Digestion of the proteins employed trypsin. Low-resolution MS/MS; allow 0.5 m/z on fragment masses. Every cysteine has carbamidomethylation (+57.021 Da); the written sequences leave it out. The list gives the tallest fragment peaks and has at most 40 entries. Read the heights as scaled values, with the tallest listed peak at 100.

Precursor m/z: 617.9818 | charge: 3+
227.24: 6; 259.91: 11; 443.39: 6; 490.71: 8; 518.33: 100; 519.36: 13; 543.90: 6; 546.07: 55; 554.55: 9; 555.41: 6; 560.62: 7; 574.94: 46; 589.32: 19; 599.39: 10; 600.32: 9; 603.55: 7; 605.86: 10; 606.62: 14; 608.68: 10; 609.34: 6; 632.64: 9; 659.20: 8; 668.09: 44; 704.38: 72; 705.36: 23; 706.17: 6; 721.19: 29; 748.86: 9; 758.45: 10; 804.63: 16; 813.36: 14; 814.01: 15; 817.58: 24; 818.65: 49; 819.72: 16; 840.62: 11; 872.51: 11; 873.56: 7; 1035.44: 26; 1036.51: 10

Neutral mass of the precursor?
Subtract 1.00728 from the m/z and multiply the result by 3: 1850.924 Da.

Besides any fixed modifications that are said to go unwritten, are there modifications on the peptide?
Yes. To be listed: oxidation on M15.

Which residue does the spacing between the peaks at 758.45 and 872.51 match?
A difference of 114.06 is observed; it matches asparagine (N), residue mass 114.04.

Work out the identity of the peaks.
518.33 -> y4, 259.91 -> y4^2, 589.32 -> y5 +A, 704.38 -> y6 +D, 817.58 -> y7 +L, 490.71 -> y8^2 +Y, 748.86 -> y13^2, 813.36 -> y14^2 +E, 227.24 -> b2 +II, 443.39 -> b4 +ES, 758.45 -> b7 +PAF, 872.51 -> b8 +N, 1035.44 -> b9 +Y, 574.94 -> b10^2 +L, 632.64 -> b11^2 +D, 668.09 -> b12^2 +A, 804.63 -> y14-H2O^2, 519.36 -> y4+i, 873.56 -> b8+i, 1036.51 -> b9+i

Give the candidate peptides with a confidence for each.
IIESPAFNYLDAPVM(ox)R, almost certain

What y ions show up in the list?
y4, y5, y6, y7, y8, y13 and y14.

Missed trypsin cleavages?
Count: 0.